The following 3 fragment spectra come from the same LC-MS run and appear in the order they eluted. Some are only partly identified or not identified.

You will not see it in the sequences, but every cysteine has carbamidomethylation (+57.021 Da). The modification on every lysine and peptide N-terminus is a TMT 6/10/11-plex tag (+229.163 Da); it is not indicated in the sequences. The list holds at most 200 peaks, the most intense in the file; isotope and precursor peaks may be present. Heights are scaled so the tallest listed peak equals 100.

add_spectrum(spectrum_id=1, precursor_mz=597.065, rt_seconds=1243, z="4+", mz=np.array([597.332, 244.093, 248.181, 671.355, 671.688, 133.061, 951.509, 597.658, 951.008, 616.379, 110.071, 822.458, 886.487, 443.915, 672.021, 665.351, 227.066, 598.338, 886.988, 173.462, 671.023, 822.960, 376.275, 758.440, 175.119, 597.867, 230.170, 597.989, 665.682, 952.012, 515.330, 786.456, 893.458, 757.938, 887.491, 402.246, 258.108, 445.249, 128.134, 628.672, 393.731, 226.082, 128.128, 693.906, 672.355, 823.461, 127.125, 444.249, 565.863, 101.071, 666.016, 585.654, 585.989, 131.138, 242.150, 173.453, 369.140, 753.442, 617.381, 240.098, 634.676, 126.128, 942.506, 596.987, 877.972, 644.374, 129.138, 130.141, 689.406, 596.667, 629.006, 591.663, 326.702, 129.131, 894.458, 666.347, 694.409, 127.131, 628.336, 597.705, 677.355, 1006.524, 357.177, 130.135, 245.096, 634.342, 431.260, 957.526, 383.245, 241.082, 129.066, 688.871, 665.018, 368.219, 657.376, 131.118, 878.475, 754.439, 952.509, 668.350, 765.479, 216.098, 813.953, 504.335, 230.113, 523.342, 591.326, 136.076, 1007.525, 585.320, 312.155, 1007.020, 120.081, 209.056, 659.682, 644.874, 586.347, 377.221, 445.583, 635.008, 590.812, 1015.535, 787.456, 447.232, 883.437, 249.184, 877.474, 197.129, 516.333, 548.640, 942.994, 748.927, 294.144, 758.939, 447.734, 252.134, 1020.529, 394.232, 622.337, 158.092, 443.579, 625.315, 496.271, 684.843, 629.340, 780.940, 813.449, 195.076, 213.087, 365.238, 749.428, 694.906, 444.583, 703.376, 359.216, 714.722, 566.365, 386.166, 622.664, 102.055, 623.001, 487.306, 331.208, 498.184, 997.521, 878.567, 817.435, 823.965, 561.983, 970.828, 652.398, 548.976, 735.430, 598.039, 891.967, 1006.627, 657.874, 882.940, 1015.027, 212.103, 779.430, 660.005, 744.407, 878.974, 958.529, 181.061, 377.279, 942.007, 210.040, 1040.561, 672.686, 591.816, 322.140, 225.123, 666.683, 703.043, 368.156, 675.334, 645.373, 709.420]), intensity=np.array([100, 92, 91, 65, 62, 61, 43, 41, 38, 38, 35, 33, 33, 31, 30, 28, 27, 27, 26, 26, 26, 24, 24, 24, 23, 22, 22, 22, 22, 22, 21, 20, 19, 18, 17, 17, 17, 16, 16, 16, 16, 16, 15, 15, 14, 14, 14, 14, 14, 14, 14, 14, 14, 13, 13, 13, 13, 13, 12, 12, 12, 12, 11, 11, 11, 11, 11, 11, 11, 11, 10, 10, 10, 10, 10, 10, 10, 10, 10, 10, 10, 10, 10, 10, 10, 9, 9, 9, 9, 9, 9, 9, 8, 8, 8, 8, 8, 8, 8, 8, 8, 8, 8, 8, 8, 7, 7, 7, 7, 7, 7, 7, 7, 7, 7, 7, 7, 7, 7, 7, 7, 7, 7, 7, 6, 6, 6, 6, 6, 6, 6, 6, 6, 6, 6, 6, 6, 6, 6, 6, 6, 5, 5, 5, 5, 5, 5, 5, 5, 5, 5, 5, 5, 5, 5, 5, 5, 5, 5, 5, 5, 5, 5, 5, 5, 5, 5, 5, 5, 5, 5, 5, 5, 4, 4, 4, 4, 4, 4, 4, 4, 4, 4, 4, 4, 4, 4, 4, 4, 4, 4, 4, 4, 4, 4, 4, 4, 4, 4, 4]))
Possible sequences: {"DQIQEQEQVTGFHTLAGVR": "75%"}
Marked peaks: 175.12 (y1), 331.21 (y3), 402.25 (y4), 515.33 (y5), 616.38 (y6), 753.44 (y7), 377.22 (y7^2), 957.53 (y9), 158.09 (y1-NH3), 735.43 (y7-H2O), 368.22 (y7-H2O^2), 1040.56 (y10-H2O), 101.07 (imm. Q), 102.06 (imm. E), 110.07 (imm. H), 120.08 (imm. F), 230.17 (cleaved tag), 126.13 (tag reporter), 127.13 (tag reporter), 127.13 (tag reporter), 128.13 (tag reporter), 128.13 (tag reporter), 129.13 (tag reporter), 129.14 (tag reporter), 130.14 (tag reporter), 130.14 (tag reporter), 131.14 (tag reporter), 516.33 (y5 13C), 617.38 (y6 13C), 754.44 (y7 13C), 958.53 (y9 13C)

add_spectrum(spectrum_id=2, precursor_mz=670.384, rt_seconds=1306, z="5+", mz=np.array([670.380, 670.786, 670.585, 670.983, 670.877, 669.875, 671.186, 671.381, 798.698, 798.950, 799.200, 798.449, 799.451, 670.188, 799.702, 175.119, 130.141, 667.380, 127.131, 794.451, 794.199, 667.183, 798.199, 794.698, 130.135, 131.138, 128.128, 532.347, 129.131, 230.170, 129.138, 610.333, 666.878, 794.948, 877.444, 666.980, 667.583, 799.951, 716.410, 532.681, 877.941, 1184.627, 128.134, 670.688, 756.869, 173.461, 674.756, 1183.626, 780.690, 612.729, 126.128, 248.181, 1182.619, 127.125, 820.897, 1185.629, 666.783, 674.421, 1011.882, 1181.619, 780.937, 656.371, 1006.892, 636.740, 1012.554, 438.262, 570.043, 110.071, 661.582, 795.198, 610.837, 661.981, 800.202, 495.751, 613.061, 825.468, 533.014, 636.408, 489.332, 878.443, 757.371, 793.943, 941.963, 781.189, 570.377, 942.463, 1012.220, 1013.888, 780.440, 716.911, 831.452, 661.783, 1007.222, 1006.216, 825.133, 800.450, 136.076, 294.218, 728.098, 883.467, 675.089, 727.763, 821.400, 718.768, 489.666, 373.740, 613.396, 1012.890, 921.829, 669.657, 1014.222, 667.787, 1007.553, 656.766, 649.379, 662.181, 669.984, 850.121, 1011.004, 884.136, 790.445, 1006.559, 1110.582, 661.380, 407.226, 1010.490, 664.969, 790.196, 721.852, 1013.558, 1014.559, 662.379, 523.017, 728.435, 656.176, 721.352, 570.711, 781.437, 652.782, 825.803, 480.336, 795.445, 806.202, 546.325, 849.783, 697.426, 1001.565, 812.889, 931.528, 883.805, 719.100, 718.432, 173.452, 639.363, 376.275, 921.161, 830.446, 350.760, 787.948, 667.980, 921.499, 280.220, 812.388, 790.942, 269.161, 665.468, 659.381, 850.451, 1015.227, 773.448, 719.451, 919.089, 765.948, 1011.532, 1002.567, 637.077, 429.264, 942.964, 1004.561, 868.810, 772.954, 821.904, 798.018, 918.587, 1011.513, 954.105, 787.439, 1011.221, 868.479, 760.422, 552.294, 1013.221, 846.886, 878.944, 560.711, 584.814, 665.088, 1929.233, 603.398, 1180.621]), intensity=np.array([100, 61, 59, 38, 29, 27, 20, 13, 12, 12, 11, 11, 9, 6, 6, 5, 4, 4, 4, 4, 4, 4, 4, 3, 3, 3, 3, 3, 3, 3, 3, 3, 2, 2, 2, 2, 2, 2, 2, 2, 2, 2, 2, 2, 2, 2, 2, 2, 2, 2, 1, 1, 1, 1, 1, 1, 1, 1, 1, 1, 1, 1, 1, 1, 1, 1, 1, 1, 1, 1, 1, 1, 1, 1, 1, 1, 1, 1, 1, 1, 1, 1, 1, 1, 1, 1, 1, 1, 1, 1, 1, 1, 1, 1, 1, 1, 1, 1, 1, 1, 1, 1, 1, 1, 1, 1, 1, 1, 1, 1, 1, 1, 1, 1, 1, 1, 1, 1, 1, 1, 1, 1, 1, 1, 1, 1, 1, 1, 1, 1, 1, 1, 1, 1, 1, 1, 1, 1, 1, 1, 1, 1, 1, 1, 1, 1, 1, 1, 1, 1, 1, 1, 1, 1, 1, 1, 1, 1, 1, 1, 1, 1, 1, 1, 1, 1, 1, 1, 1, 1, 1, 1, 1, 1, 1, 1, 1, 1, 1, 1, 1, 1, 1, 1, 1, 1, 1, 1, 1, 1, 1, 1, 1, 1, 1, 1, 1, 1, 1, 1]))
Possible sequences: no reliable match

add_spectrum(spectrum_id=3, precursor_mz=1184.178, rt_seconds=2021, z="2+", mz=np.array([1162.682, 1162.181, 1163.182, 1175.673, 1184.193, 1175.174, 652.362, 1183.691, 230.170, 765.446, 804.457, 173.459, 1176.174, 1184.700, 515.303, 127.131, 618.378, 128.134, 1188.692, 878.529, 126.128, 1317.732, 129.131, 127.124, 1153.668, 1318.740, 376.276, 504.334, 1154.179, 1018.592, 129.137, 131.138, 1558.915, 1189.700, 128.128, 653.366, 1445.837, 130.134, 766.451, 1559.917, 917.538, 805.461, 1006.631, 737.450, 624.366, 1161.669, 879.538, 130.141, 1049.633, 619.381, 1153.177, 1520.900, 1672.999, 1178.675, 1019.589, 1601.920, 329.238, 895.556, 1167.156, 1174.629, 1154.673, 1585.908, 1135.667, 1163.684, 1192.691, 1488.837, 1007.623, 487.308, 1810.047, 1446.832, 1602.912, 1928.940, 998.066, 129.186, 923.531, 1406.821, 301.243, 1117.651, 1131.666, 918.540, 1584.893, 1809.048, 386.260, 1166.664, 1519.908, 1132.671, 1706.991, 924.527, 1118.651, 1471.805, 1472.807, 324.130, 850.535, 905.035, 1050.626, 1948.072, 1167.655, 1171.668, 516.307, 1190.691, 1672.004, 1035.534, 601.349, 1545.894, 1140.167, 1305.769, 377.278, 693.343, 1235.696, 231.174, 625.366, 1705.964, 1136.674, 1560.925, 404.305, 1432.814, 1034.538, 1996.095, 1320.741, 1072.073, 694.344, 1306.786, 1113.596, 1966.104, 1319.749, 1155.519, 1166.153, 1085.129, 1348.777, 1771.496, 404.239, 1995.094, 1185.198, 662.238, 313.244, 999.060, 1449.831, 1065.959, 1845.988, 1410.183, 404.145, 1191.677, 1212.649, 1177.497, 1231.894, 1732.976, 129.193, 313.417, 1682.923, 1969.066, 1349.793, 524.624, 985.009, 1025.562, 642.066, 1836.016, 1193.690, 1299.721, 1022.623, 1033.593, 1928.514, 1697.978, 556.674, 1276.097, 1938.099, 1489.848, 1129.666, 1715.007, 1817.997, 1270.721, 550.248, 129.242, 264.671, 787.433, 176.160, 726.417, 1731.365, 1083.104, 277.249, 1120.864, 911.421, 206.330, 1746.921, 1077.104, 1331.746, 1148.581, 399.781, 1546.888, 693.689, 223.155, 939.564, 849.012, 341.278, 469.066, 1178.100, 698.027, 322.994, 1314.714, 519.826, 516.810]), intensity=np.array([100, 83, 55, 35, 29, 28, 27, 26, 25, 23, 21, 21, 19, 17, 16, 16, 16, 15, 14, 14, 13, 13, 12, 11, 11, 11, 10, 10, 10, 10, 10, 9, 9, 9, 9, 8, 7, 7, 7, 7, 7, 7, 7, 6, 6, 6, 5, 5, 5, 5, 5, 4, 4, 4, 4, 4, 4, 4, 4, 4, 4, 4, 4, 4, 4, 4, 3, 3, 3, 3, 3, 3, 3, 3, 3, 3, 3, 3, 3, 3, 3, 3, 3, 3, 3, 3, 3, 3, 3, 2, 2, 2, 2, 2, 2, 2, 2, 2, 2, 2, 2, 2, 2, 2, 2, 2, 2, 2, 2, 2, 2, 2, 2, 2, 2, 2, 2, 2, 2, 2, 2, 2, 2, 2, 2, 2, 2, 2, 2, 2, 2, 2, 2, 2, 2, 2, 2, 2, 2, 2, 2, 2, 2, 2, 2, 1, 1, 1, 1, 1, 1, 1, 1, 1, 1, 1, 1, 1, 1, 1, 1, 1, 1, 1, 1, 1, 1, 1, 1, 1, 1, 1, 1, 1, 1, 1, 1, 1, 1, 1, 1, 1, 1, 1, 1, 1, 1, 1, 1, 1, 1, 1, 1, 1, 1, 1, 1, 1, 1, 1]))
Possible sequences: no peptide assigned

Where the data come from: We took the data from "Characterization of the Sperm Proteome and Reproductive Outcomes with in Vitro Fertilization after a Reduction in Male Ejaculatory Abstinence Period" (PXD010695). Species of origin: Homo sapiens. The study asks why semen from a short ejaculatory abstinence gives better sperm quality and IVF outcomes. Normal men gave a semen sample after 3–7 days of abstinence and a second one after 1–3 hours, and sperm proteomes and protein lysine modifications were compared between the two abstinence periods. Sample details: material: sperm from semen; clinical group: normal. The sample was digested using trypsin. Acquisition details: instrument Orbitrap Fusion, fragmentation HCD.